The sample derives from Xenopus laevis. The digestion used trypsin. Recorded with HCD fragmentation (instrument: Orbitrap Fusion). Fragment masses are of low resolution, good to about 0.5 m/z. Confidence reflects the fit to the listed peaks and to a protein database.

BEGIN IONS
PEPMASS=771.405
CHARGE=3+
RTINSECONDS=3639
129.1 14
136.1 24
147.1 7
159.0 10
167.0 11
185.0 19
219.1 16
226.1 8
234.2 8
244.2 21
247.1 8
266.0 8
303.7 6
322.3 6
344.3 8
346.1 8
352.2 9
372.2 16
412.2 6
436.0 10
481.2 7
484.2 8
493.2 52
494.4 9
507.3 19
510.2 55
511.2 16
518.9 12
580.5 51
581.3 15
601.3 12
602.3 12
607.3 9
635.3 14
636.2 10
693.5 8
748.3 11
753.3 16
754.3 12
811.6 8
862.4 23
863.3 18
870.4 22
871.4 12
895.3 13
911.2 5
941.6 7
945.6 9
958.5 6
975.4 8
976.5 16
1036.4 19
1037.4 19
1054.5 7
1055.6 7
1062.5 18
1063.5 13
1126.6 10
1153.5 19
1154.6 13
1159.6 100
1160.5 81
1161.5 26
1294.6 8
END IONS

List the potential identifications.
  ASNVKTPGDPSVPSLNLQNAFR, 99%

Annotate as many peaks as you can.
y10: 1159.6
y10 M+1: 1160.5
y10++: 580.5
y7: 862.4
b9: 870.4
y4: 507.3
b12: 1153.5
y9: 1062.5
b4: 372.2
y5: 635.3
b12 M+1: 1154.6
y9 M+1: 1063.5
b6: 601.3
b9 M+1: 871.4
b11-H2O++: 518.9
y6: 748.3
b2: 159.0
b10++: 484.2
y8: 975.4
b11: 1054.5
y2: 322.3
y8-NH3: 958.5

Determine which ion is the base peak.
The peak at m/z 1159.6 is y10: the last 10 residues (PSLNLQNAFR), charge 1+.

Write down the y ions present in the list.
y2, y4, y5, y6, y7, y8, y9 and y10.

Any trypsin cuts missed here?
1 altogether: after K5.